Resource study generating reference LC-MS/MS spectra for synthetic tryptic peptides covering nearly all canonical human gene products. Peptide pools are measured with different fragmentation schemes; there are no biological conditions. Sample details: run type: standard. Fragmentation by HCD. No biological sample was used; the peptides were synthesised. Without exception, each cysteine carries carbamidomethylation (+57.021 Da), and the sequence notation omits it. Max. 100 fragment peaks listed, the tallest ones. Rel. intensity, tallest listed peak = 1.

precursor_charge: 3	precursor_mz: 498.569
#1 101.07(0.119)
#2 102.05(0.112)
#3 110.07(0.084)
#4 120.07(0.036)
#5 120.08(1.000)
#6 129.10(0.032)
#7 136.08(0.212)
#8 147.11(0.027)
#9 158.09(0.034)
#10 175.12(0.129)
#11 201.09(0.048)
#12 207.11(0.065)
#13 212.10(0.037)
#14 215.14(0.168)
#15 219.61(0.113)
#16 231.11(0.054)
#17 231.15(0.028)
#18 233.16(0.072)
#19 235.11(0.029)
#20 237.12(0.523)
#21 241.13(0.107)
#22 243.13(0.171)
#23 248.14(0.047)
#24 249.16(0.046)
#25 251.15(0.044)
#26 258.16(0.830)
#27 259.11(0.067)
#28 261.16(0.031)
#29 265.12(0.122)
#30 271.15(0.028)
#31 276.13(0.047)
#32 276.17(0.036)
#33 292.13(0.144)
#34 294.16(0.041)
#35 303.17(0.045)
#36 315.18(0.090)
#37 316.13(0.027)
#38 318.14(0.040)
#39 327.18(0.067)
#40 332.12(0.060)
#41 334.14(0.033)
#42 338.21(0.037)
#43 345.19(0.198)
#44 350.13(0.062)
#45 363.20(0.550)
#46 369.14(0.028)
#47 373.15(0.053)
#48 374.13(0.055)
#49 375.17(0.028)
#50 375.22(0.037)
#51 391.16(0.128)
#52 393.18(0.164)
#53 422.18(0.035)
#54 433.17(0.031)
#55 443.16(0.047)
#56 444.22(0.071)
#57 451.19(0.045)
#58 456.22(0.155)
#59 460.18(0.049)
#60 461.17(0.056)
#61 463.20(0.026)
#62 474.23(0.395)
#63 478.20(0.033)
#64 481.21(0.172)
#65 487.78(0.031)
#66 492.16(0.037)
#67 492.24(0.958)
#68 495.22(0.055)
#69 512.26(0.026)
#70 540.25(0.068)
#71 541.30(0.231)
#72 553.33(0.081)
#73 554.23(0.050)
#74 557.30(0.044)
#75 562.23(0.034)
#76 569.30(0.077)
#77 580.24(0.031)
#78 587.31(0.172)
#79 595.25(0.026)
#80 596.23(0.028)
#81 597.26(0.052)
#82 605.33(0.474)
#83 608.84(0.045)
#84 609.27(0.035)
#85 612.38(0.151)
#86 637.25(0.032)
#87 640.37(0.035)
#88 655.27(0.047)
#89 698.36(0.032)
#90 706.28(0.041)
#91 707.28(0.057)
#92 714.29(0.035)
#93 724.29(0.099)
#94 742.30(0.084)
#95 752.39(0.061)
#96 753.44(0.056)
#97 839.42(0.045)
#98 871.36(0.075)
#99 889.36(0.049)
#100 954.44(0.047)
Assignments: imm. F 120.08; y4 492.24; y2-H2O 258.16; y3 363.20; a2 237.12; y5 605.33; y4-H2O 474.23; imm. Y 136.08; y3-H2O 345.19; y5-H2O 587.31; int LE 243.13; int LE-CO 215.14; b3 393.18; int YQ 292.13; y1 175.12; int QFD 391.16; b2 265.12; imm. Q 101.07; imm. E 102.05; b6-H2O 724.29; b6 742.30; b7-H2O 871.36; int FL-CO 233.16; b4 540.25; int SF-CO 207.11; int FDS 350.13; y6 752.39; int FDS-H2O 332.12; int YQFD 554.23; b7 889.36; int QF-CO 248.14; int QF 276.13; b5 655.27; y5++ 303.17; y7 839.42; y5-H2O++ 294.16; y2 276.17; y1-NH3 158.09; int QFDS 478.20; int FL 261.16; int SF 235.11; b3-H2O 375.17
Putative peptide: TYQFDSFLESTR
Estimated confidence: near certain
Elemental formula: C67H96N16O23 | Monoisotopic mass: 1492.6834 Da | Matched intensity: 71% | Bond coverage: 10 of 11 | Observed mass: 1492.685 Da | Residues whose order the peaks leave open: T1-Y2